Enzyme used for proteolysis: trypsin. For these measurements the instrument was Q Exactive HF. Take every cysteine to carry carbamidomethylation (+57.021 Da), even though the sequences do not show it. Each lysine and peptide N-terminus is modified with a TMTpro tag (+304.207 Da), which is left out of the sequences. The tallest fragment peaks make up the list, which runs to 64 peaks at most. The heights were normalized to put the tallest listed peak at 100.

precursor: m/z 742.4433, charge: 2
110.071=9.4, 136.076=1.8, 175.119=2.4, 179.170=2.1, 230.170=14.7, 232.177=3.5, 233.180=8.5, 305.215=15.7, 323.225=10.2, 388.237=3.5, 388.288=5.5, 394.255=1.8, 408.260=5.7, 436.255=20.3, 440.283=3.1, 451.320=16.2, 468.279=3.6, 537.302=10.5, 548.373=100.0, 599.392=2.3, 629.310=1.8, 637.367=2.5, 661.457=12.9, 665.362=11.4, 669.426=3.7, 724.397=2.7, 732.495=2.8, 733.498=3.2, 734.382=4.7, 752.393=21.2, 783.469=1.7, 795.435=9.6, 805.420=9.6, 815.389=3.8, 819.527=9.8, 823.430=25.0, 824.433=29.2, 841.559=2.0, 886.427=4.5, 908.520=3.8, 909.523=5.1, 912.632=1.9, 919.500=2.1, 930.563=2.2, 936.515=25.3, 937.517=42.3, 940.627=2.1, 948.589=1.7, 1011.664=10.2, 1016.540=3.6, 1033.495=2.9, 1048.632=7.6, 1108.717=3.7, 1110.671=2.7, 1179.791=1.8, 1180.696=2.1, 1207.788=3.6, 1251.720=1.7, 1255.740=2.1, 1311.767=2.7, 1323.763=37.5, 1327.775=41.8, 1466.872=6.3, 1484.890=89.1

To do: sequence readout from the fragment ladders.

Converting the precursor at m/z 742.4433 (2+) to neutral mass gives 1482.872 Da.

y fragments, read from the C-terminus, starting with one water and one proton (19.018):
y1 451.320: +432.302 = K(+304.21)
y2 548.373: +97.053 = P
y3 661.457: +113.084 = L/I
y4 732.495: +71.038 = A
y5 819.527: +87.032 = S
y7 1048.632: +229.105 = perhaps Q + T (order unknown)
What remains between the final y ion and the whole peptide (MH+)? 435.25 = M with the terminal +304.21

The b-ion series, read from the N-terminus, with a start of 1.007 (one proton):
b1 436.255: +435.248 = M with the terminal +304.21
b2 537.302: +101.047 = T
b3 665.362: +128.060 = Q
b4 752.393: +87.031 = S
b5 823.430: +71.037 = A
b6 936.515: +113.085 = L/I
The last b ion falls 529.35 short of MH+ minus water, which corresponds to perhaps K(+304.21) + P (order unknown)

Match = MTQSALPK, mass (calc.) = 1482.873 Da. The steps do not tell L from I, so the letters chosen there are not shown by the ladders.

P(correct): 99%
Fragment matches: y2 548.373, b6 936.515, b5 823.430, b4 752.393, b1 436.255, y1 451.320, whole tag 305.215, y3 661.457, b3 665.362, b2 537.302, y5 819.527, a5 795.435, b5-H2O 805.420, y7 1048.632, a1 408.260, b4-H2O 734.382, a6 908.520, b7-NH3 1016.540, y4 732.495, a4 724.397, a3 637.367, y6-NH3 930.563